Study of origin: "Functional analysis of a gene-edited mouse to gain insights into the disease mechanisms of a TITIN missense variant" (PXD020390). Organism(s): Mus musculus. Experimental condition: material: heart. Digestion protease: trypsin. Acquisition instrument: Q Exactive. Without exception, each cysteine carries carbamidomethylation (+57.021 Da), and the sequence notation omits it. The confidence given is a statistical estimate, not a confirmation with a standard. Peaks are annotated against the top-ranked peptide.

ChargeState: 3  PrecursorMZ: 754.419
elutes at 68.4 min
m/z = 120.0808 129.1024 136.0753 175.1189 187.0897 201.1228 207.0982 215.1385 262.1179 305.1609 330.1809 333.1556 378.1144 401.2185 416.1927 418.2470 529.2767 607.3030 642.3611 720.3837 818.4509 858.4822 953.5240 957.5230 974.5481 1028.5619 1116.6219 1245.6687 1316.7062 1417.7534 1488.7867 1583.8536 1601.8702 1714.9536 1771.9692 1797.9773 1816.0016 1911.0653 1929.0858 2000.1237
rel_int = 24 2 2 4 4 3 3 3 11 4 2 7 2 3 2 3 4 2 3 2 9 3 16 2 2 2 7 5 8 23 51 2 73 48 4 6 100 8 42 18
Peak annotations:
| m/z | ion |
|---|---|
| 175.1189 | y1 |
| 818.4509 | y7 |
| 974.5481 | y8 |
| 1116.6219 | y10 |
| 1245.6687 | y11 |
| 1316.7062 | y12 |
| 1417.7534 | y13 |
| 1488.7867 | y14 |
| 1601.8702 | y15 |
| 1714.9536 | y16 |
| 1816.0016 | y17 |
| 1929.0858 | y18 |
| 2000.1237 | y19 |
| 262.1179 | b3 |
| 333.1556 | b4 |
| 401.2185 | y7-NH3(2+) |
| 957.5230 | y8-NH3 |
| 1028.5619 | y9-NH3 |
| 1583.8536 | y15-H2O |
| 1797.9773 | y17-H2O |
| 1911.0653 | y18-H2O |
| 529.2767 | b6-H2O |
| 642.3611 | b7-H2O |
| 305.1609 | a4 |
| 215.1385 | internal LT |
| 120.0808 | immonium F |
Top candidate: GGFALTLLATAEAARPQGLFTR
Match probability: 0.99
PTMs: none
Formula: C102H165N29O29
Share of listed intensity explained: 90%
Backbone bonds with an ion: 13 of 21
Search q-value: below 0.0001
Species: Mus musculus
Precursor neutral mass: 2260.235 Da
Order not fixed by the main ion series: G1-F3, P16-T21